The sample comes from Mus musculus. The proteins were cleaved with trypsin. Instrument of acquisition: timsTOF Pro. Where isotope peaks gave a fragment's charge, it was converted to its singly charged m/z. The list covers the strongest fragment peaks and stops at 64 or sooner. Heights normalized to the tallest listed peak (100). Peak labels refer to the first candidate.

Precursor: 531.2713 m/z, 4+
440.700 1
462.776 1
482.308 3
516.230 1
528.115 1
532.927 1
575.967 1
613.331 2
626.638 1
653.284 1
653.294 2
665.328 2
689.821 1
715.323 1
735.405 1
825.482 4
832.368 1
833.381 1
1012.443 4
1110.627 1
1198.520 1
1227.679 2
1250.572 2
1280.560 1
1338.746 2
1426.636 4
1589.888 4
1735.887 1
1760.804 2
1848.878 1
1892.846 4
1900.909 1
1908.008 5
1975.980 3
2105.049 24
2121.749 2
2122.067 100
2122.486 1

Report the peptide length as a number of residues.
It has 16 residues.

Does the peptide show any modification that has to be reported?
Yes, record hydroxyisobutyrylation on K12.

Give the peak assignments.
m/z 482.308: y4+
m/z 825.482: y6+ +EK[hydroxyisobutyryl]
m/z 462.776: y7++ +V
m/z 1110.627: y8+ +W
m/z 613.331: y9++ +D
m/z 1338.746: y10+ +I
m/z 735.405: y11++ +M
m/z 1735.887: y13+ +EH
m/z 665.328: y15+++ +EE
m/z 516.230: b4+
m/z 653.294: b5+ +H
m/z 1012.443: b8+ +MID
m/z 1198.520: b9+ +W
m/z 1426.636: b11+ +VE
m/z 1975.980: b15+
m/z 440.700: b7-NH3++
m/z 1280.560: b10-NH3+
m/z 1760.804: b13-NH3+
m/z 2122.067: prec+

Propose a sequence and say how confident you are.
1. KEEEHMIDWVEK[hydroxyisobutyryl]HVVK, 0.90

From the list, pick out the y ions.
y4, y6, y7, y8, y9, y10, y11, y13 and y15.

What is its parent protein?
ATP synthase peripheral stalk subunit b, mitochondrial (Atp5pb, Q9CQQ7), residues 210 to 225.

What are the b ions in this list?
b4, b5, b8, b9, b11 and b15.

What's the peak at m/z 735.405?
m/z: 735.405 | Ion: y11++ | Description: the last 11 residues (MIDWVEKHVVK), charge 2+